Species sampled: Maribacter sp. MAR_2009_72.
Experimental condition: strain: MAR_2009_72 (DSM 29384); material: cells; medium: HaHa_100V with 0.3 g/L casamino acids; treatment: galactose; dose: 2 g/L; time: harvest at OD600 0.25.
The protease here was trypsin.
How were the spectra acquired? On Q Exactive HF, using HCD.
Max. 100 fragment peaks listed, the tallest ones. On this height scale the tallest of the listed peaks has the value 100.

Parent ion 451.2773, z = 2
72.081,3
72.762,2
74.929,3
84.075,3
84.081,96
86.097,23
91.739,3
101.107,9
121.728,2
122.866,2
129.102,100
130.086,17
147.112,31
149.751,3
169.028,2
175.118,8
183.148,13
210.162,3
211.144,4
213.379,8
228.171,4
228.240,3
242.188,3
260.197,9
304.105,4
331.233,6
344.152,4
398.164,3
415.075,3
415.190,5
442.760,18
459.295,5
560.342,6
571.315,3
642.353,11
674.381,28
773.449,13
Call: KVNTGAALK
How sure: 0.99
Elemental formula: C39H72N12O12; Matched intensity: 85%; Bonds covered: 7 of 8; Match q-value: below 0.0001; Neutral mass: 900.540 Da; Stretches of unproven order: G5-A6
Peaks accounted for:
Imm-V	72.081
Imm-K-NH3	84.081
Imm-L/I	86.097
a1	101.107
y1-H2O	129.102
y1-NH3	130.086
y1	147.112
b2-H2O	210.162
b2-NH3	211.144
b2	228.171
y2-H2O	242.188
y2	260.197
y3	331.233
p-NH3++	442.760
y5	459.295
y6	560.342
b6	571.315
b7	642.353
y7	674.381
y8	773.449